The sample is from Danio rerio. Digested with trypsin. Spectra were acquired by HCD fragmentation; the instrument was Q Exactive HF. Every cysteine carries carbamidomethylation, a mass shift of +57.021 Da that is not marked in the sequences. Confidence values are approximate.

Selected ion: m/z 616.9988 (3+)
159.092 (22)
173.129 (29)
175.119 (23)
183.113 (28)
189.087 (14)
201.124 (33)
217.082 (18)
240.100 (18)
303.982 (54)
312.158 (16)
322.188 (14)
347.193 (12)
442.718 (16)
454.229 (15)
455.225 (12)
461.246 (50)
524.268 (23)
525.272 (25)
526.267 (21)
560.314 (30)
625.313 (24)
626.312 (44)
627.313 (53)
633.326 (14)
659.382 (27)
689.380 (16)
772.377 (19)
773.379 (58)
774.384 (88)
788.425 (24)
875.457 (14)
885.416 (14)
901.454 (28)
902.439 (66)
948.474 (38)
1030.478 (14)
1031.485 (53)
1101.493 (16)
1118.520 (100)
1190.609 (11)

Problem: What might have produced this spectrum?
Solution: LSRDEIYAIEVVGGATR [very strong, 99%]

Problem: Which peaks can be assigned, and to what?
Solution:
- a(2), 173.129
- y(1), 175.119
- b(2)-H2O, 183.113
- b(2), 201.124
- b(4)-NH3, 455.225
- y(5), 461.246
- y(6), 560.314
- y(7), 659.382
- y(13)++, 689.380
- y(8), 788.425
- b(8), 948.474
- b(10), 1190.609

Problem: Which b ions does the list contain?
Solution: b2, b8 and b10.